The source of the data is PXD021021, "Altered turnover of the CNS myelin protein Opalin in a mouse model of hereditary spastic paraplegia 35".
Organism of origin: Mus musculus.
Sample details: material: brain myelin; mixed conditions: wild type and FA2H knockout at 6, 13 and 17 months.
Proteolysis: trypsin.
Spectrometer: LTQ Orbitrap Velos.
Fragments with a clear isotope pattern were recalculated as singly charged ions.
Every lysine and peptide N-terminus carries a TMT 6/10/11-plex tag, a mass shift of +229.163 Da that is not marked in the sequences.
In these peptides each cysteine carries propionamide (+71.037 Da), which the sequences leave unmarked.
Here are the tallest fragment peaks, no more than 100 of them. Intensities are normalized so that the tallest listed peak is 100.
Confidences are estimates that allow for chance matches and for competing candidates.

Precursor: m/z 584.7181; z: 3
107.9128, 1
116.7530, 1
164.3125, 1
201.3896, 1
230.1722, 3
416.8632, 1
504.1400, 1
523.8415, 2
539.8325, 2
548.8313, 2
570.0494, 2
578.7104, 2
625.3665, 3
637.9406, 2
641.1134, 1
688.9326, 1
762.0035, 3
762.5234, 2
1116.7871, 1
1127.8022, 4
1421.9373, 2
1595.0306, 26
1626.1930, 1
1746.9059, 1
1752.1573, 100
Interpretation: TFFPLALKK
Match probability: 0.90
Elemental formula: C78[13C]12H145N14[15N]3O17
Precursor mass error: +0.4 ppm
Share of listed intensity explained: 70%
Bond coverage: 4 of 8
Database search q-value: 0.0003
Residues whose order the peaks leave open: P4-K8
Fragment assignments: 1127.8022 (y6) | 637.9406 (y7++) | 1421.9373 (y8) | 625.3665 (b3) | 688.9326 (b8++) | 578.7104 (precursor-H2O+++) | 1752.1573 (precursor) | 230.1722 (whole tag)